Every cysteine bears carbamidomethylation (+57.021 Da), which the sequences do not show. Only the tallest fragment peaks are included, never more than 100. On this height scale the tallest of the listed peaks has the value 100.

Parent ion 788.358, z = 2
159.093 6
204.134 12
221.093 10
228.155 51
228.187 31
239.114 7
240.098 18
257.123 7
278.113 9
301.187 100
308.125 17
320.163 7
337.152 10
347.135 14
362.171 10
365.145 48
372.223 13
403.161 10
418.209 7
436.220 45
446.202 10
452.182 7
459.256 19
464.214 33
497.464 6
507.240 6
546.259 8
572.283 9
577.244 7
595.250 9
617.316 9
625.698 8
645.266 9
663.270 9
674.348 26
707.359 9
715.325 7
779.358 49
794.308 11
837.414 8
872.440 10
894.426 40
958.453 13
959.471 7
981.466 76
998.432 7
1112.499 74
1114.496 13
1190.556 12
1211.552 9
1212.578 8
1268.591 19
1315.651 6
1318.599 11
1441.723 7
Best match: SGYGVMSGYGGTSAPGK (confidence 99%)
Calculated mass: 1574.7035 Da; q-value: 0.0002; Source protein: Hormone-sensitive lipase (LIPE, A0A5F5PSX1); Position in protein: 284-300; Precursor neutral mass: 1574.701 Da; Residues the ladder does not order: S1-Y3, G11-T12, G16-K17
Explained peaks: y2 = 204.134, internal GY = 221.093, internal GYG = 278.113, y3 = 301.187, b3 = 308.125, internal YGV = 320.163, a4 = 337.152, b4-H2O = 347.135, b4 = 365.145, y4 = 372.223, a5 = 436.220, b5-H2O = 446.202, y5 = 459.256, b5 = 464.214, b6-H2O = 577.244, b6 = 595.250, y7 = 617.316, y8 = 674.348, precursor-H2O^2 = 779.358, y9 = 837.414, y10 = 894.426, y11 = 981.466, y12 = 1112.499, y13 = 1211.552, y14 = 1268.591

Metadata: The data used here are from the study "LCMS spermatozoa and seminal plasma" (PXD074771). This one is from Equus caballus. The sample: material: spermatozoa (semen pellet). The proteins had been digested by trypsin. Fragmentation by HCD; spectra measured on Q Exactive HF.